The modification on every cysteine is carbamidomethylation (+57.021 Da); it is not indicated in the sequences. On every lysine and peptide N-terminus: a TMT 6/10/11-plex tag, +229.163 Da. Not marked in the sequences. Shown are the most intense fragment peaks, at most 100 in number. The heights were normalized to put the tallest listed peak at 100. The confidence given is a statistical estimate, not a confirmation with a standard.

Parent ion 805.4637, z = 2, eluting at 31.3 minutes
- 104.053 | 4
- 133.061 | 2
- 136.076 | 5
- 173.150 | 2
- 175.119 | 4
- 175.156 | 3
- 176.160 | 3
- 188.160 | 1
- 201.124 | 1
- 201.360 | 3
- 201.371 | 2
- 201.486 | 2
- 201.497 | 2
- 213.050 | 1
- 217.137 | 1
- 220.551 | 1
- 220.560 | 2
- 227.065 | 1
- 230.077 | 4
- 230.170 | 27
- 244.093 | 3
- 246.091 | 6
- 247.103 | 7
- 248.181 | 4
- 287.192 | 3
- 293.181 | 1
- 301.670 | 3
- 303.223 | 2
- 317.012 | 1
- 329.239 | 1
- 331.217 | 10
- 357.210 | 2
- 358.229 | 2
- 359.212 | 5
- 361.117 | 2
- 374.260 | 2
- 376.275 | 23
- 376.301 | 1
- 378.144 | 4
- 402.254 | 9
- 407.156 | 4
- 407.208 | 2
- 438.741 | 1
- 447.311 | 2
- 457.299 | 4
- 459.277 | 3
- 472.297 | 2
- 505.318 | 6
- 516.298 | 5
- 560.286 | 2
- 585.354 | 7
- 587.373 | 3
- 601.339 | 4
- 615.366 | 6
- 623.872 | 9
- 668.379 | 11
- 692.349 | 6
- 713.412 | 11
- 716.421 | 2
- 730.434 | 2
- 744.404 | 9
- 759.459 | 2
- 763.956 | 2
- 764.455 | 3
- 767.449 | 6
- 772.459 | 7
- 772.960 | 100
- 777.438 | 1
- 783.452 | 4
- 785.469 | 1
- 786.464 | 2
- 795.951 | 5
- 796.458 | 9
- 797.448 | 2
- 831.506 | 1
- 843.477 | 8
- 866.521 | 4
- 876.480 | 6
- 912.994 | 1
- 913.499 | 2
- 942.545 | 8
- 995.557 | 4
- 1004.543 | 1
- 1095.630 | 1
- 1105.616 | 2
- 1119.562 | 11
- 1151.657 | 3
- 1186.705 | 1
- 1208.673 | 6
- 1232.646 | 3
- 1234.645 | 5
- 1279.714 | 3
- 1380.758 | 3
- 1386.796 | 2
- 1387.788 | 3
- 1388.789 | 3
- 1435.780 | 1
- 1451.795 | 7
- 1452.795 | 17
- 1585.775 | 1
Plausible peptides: {"TAGGVEVVYEK": "near certain"}
Monoisotopic mass: 1608.9129 Da | Error: -0.0 ppm | Share of listed intensity explained: 34% | Bonds covered: 10 of 10 | Measured neutral mass: 1608.913 Da
Marked peaks:
m/z 136.076: Imm-Y
m/z 230.170: intact tag
m/z 303.223: a1
m/z 331.217: b1
m/z 374.260: a2
m/z 376.275: y1
m/z 402.254: b2
m/z 459.277: b3
m/z 505.318: y2
m/z 516.298: b4
m/z 587.373: a5
m/z 615.366: b5
m/z 668.379: y3
m/z 744.404: b6
m/z 767.449: y4
m/z 796.458: parent-H2O++
m/z 843.477: b7
m/z 866.521: y5
m/z 942.545: b8
m/z 995.557: y6
m/z 1105.616: b9
m/z 1151.657: y8
m/z 1208.673: y9
m/z 1234.645: b10
m/z 1279.714: y10

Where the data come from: Derived from Oceanidesulfovibrio marinus. Digestion enzyme: trypsin. Run on Q Exactive Plus, fragmented with HCD.